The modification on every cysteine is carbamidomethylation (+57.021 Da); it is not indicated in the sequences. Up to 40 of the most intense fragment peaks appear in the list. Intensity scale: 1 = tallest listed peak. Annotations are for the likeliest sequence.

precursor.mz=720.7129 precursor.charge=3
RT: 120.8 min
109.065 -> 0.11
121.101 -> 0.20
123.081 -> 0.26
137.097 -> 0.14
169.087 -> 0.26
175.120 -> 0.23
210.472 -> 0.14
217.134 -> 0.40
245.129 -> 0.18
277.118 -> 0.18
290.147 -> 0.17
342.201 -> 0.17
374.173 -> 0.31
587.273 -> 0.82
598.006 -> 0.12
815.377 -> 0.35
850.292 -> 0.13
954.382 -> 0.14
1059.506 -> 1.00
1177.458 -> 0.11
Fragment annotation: 175.120 (y1) | 290.147 (y2) | 587.273 (y5) | 815.377 (y7) | 1059.506 (y9) | 342.201 (b3) | 217.134 (int. PF-CO) | 245.129 (int. PF) | 277.118 (int. FE)
Best match: LIDLGTFEVIPFEVPAEDR
Match confidence: probable
PTMs: none
Chemical formula: C100H154N22O31
Backbone bonds with an ion: 6 of 18
Precursor neutral mass: 2159.117 Da
Residues whose order the peaks leave open: L1-D3, L4-I10, P11-F12, E13-V14, P15-E17

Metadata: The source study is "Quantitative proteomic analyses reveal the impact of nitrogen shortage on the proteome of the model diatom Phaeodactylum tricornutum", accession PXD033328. Sample species: Phaeodactylum tricornutum. Sample conditions: strain: Pt1 CCMP2561; material: cells; time: 7 days. Digestion: trypsin. The mass spectrometer used was Q Exactive HF, with HCD as the fragmentation method.